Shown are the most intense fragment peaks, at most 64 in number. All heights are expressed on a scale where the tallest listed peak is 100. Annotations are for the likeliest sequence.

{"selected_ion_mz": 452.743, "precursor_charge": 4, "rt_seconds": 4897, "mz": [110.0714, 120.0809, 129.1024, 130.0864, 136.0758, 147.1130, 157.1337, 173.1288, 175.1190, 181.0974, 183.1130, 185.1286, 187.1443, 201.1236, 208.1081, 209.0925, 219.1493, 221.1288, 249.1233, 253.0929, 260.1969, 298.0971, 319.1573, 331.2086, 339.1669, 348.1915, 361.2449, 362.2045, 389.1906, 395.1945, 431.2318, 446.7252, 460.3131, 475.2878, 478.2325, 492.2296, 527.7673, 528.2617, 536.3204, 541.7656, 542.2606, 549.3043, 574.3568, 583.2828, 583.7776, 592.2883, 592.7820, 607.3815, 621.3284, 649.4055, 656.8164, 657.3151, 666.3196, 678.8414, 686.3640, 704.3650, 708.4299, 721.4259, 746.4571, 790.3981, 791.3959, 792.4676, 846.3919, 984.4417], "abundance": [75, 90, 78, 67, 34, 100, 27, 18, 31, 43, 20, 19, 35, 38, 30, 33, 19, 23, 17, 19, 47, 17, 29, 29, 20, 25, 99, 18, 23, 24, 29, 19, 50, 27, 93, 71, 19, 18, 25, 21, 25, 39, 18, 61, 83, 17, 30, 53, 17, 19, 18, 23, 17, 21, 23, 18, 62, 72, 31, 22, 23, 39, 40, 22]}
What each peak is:
mz,ion
147.11,y1 +K
260.20,y2 +L
361.24,y3 +T
460.31,y4 +V
607.38,y5 +F
708.43,y6 +T
621.33,y10(2+)
678.84,y11(2+) +D
129.10,y1-18
130.09,y1-17
208.11,b2-18
209.09,b2-17
549.30,b5-18
686.36,b6-18
846.39,b7-18
984.44,b8-17
492.23,b8-18(2+)
541.77,b9-18(2+)
542.26,b9-17(2+)
592.29,b10-18(2+)
592.78,b10-17(2+)
666.32,b11-17(2+)
173.13,internal VT-28
183.11,internal VT-18
201.12,internal VT
221.13,internal TF-28
249.12,internal TF
253.09,internal DH
298.10,internal HC[+57.0215]
348.19,internal VTF
110.07,immonium H
120.08,immonium F
Ranked matches:
1) QPLLDHC[+57.0215]HVTFVTLK	high
Mods: carbamidomethylation on C7
Formula: C82H130N22O22S
Monoisotopic mass: 1806.9451 Da
Cleavages seen: 8 of 14
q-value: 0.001
Protein match: Signal peptide, CUB and EGF-like domain-containing protein 1 (SCUBE1, Q8IWY4)
Protein's organism: Homo sapiens
Neutral mass: 1806.943 Da

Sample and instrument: Sample origin: Homo sapiens. Conditions of this sample: material: intervertebral disc; extract: 4M guanidine hydrochloride extract, tryptic peptides; fraction: high pH reversed-phase fraction 2. Proteins were subjected to digestion with trypsin. The mass spectrometer used was Orbitrap Fusion Lumos, with HCD as the fragmentation method.